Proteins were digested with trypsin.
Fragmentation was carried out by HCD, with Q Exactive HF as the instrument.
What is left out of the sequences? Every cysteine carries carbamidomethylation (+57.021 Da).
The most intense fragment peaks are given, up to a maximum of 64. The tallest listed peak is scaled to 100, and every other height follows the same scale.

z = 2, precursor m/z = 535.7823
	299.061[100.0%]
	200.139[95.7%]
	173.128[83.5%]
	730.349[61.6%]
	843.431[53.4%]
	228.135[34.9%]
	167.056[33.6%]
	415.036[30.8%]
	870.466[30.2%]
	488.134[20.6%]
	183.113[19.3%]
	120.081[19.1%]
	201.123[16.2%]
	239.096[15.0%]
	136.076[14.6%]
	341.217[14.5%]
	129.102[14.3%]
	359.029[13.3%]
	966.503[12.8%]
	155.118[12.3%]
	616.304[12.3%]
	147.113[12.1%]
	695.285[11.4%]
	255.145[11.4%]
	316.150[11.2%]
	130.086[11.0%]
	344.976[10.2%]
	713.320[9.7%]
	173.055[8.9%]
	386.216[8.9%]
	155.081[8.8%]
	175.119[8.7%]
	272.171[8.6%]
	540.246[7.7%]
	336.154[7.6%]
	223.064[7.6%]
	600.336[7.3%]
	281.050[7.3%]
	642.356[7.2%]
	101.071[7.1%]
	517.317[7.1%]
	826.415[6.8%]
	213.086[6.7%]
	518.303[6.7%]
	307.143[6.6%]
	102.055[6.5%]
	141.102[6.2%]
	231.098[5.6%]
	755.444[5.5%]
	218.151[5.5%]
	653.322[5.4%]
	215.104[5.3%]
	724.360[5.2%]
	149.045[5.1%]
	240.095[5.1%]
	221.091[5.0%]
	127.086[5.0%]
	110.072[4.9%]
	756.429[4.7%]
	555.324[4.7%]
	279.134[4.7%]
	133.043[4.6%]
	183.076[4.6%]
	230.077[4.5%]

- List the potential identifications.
  1. NLINTENPR (99%)

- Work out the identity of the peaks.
  102.055 [imm. E] | 175.119 [y1] | 200.139 [a2] | 228.135 [b2] | 255.145 [y2-NH3] | 272.171 [y2] | 341.217 [b3] | 386.216 [y3] | 616.304 [y5] | 713.320 [y6-NH3] | 730.349 [y6] | 826.415 [y7-NH3] | 843.431 [y7]

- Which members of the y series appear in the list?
  y1, y2, y3, y5, y6 and y7.

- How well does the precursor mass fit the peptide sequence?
  theoretical_mz=535.7831; error=-1.5 ppm.

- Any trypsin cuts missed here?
  The peptide contains none.